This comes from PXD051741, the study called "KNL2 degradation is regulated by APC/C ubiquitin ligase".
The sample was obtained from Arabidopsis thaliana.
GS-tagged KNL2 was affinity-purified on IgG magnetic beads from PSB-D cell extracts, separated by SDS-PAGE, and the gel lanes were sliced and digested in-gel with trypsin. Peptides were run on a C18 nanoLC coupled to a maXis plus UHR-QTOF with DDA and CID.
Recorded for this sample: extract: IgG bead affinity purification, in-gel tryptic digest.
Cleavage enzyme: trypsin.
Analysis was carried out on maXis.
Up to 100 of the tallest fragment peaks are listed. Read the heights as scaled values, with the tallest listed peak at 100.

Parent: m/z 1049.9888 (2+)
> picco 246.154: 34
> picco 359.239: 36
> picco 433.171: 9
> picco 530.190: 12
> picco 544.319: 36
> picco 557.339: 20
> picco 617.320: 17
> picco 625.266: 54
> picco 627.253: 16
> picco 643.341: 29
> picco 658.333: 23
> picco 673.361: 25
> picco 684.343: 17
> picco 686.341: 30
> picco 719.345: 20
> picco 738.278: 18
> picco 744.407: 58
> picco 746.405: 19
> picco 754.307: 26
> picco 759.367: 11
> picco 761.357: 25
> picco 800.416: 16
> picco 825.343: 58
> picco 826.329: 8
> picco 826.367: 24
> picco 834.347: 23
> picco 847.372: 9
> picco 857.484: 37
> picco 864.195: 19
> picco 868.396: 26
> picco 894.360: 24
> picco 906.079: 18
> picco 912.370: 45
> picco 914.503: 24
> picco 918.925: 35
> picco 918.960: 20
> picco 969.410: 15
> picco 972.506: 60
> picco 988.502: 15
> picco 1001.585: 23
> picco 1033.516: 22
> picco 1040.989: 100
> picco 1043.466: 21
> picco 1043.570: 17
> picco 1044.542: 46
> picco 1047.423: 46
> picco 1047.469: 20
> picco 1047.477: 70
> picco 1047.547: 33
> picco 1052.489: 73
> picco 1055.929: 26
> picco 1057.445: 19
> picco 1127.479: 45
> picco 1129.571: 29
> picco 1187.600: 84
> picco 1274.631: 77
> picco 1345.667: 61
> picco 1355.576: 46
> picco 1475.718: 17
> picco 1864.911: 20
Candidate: YVTNM(ox)EASGSADLAENALAR, probability 99%
Modified residues: oxidation on M5; Error: -0.3 ppm; Matched intensity: 51%; Cleavages seen: 13 of 19; Precursor neutral mass: 2097.963 Da
Explained peaks: y2+ +AR (246.15), y3+ +L (359.24), y5+ +NA (544.32), y6+ +E (673.36), y7+ +A (744.41), y8+ +L (857.48), y9+ +D (972.51), y12+ +GSA (1187.60), y13+ +S (1274.63), y14+ +A (1345.67), y17++ +NM(ox)E (868.40), y18++ +T (918.93), b5+ (625.27), b6+ +E (754.31), b7+ +A (825.34), b8+ +S (912.37), b11+ +GSA (1127.48), b13+ +DL (1355.58), b8-H2O+ (894.36), precursor-H2O++ (1040.99)